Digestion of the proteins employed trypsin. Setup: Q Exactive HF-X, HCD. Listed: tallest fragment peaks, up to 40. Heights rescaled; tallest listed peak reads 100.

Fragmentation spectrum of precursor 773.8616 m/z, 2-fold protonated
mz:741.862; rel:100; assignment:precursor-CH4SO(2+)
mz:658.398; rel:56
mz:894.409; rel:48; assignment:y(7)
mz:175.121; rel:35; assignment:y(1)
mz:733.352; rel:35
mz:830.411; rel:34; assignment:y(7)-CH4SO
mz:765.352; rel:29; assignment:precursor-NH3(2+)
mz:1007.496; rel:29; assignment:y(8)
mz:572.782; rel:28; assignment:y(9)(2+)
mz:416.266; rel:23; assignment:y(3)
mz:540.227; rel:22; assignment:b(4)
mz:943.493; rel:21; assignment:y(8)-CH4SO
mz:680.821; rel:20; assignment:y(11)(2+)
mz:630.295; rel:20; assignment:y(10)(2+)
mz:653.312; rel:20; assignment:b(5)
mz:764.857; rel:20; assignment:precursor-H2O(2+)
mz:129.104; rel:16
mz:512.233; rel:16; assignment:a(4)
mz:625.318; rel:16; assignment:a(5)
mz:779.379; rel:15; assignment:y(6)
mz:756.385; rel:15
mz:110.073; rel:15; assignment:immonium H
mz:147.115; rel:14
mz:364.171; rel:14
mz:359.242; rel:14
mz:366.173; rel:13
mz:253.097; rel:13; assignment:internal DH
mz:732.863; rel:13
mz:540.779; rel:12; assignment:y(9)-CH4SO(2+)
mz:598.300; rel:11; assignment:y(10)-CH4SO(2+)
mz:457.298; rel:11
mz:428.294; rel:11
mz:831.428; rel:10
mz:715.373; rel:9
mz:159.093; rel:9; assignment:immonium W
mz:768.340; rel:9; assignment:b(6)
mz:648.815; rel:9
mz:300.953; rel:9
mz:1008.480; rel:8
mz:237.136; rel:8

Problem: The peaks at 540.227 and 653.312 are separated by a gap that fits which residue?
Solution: The interval measures 113.085 and matches leucine or isoleucine (L/I), residue mass 113.084.

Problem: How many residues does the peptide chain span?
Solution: Number of residues: 12.

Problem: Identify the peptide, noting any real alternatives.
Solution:
  WTDHIDTM[+15.9949]DQLR [0.99]

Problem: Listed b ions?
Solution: b4, b5 and b6.

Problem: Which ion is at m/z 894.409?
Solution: The peak at m/z 894.409 is assigned to y(7), which represents the last 7 residues (DTMDQLR), charge 1+.